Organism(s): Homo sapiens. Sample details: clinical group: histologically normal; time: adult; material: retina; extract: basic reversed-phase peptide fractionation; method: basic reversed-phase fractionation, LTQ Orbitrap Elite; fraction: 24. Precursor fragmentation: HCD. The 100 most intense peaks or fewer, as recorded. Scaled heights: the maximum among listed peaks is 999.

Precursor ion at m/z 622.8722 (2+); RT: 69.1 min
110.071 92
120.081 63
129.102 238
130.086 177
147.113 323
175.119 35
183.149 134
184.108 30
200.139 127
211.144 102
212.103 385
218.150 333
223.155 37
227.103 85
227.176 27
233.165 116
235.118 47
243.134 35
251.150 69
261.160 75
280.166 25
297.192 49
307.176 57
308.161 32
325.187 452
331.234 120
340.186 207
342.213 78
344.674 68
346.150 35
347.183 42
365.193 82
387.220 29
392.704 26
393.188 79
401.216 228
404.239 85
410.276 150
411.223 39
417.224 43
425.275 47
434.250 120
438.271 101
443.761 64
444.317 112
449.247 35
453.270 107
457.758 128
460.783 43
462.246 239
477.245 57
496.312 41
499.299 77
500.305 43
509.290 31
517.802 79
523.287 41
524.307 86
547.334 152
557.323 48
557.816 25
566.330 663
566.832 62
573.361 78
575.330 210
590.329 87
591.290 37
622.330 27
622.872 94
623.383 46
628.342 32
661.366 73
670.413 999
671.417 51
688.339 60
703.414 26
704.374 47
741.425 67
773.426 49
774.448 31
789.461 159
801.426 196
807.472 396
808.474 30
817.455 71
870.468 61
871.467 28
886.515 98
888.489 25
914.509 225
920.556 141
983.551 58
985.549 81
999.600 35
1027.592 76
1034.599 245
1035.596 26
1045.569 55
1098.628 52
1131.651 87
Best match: LPNIHPELLAK (99%)
Theoretical neutral mass: 1243.7289 Da | Precursor error: +0.8 ppm | Precursor neutral mass: 1243.730 Da | Residues whose order the peaks leave open: none
Marked peaks: 110.07 immonium H; 129.10 y1-H2O; 130.09 y1-NH3; 147.11 y1; 183.15 a2; 184.11 int. PN-CO; 200.14 y2-H2O; 211.14 b2; 212.10 int. PN; 218.15 y2; 223.16 int. IH-CO; 227.10 int. PE; 227.18 int. LL; 235.12 int. HP; 243.13 int. EL; 251.15 int. IH; 297.19 a3; 307.18 b3-H2O; 308.16 b3-NH3; 325.19 b3; 331.23 y3; 340.19 int. PEL; 365.19 int. NIH; 392.70 b7-NH3(2+); 401.22 b7(2+); 404.24 y7(2+); 410.28 a4; 438.27 b4; 444.32 y4; 449.25 b8-NH3(2+); 453.27 int. PELL; 457.76 b8(2+); 460.78 y8(2+); 462.25 int. PNIH; 477.25 int. IHPE; 509.29 y9-NH3(2+); 517.80 y9(2+); 524.31 int. PELLA; 547.33 a5; 557.32 b5-H2O; 557.82 y10-NH3(2+); 566.33 y10(2+); 566.83 y10(2+) 13C; 573.36 y5; 575.33 b5; 622.87 precursor(2+); 670.41 y6; 671.42 y6 13C; 688.34 int. PNIHPE; 773.43 a7; 789.46 y7-H2O; 801.43 b7; 807.47 y7; 808.47 y7 13C; 886.52 a8; 914.51 b8; 920.56 y8; 999.60 a9; 1027.59 b9; 1034.60 y9; 1035.60 y9 13C; 1098.63 b10; 1131.65 y10